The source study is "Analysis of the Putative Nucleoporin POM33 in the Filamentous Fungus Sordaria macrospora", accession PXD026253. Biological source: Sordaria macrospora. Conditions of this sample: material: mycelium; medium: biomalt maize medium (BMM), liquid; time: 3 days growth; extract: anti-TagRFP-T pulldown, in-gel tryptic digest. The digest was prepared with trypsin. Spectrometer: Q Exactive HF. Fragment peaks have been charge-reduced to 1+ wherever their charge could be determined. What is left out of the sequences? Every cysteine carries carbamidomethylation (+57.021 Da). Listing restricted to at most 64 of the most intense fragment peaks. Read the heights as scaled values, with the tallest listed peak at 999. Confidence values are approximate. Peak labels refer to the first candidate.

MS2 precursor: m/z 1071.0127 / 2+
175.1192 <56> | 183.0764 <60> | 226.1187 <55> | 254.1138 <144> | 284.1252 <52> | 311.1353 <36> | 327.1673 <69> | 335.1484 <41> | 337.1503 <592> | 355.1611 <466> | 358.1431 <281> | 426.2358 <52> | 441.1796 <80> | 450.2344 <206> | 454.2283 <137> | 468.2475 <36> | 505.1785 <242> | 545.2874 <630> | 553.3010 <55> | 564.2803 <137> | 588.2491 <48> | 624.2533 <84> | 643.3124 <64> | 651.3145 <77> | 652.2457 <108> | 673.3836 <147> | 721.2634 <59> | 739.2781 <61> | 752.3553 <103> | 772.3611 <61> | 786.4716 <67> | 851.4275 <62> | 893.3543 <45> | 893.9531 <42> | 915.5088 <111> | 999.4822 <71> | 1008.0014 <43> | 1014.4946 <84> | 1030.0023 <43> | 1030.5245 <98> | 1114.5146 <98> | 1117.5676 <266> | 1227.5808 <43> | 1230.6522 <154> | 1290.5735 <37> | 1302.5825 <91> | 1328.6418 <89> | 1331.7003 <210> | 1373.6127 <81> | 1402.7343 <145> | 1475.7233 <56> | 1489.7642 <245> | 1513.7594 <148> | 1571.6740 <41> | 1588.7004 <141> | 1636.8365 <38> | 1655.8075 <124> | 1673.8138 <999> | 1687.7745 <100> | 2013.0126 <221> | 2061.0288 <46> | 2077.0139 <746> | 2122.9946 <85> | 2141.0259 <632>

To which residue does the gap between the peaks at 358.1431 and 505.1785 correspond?
For a gap of 147.0354, the match is methionine (M) with oxidation, with residue mass 147.0354.

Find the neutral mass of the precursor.
The m/z less the proton mass (1.00728), all multiplied by 2, is 2140.011 Da.

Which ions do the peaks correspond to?
175.1192 y1 | 335.1484 y2 | 545.2874 y4 | 673.3836 y5 | 786.4716 y6 | 915.5088 y7 | 1117.5676 y9 | 1230.6522 y10 | 1331.7003 y11 | 1402.7343 y12 | 1489.7642 y13 | 1636.8365 y14 | 358.1431 b3 | 505.1785 b4 | 652.2457 b5 | 739.2781 b6 | 441.1796 b4-64 | 588.2491 b5-64 | 721.2634 b6-18 | 893.3543 b8-18 | 624.2533 a5

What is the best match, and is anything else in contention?
[Gln->pyro-Glu]-QVM[Oxidation]M[Oxidation]FSATLSDEIKPICR
Probability: 0.90

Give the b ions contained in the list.
b3, b4, b5 and b6.